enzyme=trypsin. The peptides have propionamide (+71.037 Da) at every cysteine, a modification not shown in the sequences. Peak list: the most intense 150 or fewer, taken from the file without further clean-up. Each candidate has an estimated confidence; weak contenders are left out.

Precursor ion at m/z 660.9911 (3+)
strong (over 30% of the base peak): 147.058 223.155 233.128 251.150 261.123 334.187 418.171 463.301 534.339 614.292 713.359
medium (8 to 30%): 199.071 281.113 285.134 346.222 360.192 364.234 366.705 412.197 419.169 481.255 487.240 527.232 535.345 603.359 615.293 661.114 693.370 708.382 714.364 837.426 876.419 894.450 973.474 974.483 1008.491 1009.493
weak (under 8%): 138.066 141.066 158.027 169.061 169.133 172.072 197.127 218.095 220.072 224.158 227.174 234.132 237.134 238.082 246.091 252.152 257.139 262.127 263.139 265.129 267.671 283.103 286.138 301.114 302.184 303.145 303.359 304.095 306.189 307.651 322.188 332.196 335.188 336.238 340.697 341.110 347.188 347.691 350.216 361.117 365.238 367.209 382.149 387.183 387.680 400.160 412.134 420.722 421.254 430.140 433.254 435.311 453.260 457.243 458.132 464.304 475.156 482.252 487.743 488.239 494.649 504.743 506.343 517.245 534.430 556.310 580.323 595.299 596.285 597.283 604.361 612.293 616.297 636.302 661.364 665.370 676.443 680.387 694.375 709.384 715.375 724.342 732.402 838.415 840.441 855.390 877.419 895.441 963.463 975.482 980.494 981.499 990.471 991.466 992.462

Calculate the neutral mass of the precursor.
The expression (m/z − 1.00728) × 3 evaluates to 1979.951 Da.

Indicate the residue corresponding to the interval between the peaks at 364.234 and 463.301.
Taking the difference yields 99.067, in agreement with valine (V), residue mass 99.068.

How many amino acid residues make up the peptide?
17 residues long.

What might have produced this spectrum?
HIIVACEGNPYVPVHFD
Reliability: 99%

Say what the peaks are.
281.113 y2, 418.171 y3, 614.292 y5, 307.651 y5++, 713.359 y6, 876.419 y7, 973.474 y8, 487.240 y8++, 251.150 b2, 364.234 b3, 463.301 b4, 534.339 b5, 267.671 b5++, 708.382 b6, 837.426 b7, 894.450 b8, 1008.491 b9, 400.160 y3-H2O, 596.285 y5-H2O, 346.222 b3-H2O, 990.471 b9-H2O, 991.466 b9-NH3, 223.155 a2, 336.238 a3, 506.343 a5, 680.387 a6, 980.494 a9, 169.133 internal VP-CO, 172.072 internal GN, 197.127 internal VP, 218.095 internal AC-CO, 227.174 internal II, 233.128 internal PY-CO, 237.134 internal VH, 246.091 internal AC, 257.139 internal HF-CO, 261.123 internal PY, 263.139 internal YV, 283.103 internal EGN-H2O, 285.134 internal HF, 301.114 internal EGN, 304.095 internal CE, 334.187 internal PVH, 360.192 internal PYV, 361.117 internal CEG, 433.254 internal VPVH, 457.243 internal PYVP, 475.156 internal CEGN, 481.255 internal PVHF, 556.310 internal PYVPV, 693.370 internal PYVPVH, 224.158 a2 M+1, 234.132 internal PY-CO M+1, 252.152 b2 M+1, 262.127 internal PY M+1, 286.138 internal HF M+1, 335.188 internal PVH M+1, 365.238 b3 M+1, 464.304 b4 M+1, 487.743 y8++ M+1, 535.345 b5 M+1, 597.283 y5-H2O M+1, 615.293 y5 M+1, 616.297 y5 M+2, 694.375 internal PYVPVH M+1, 709.384 b6 M+1, 714.364 y6 M+1, 877.419 y7 M+1, 974.483 y8 M+1, 975.482 y8 M+2, 981.499 a9 M+1, 992.462 b9-NH3 M+1, 1009.493 b9 M+1

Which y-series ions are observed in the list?
y2, y3, y5, y6, y7 and y8.

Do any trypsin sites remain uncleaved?
No site was missed.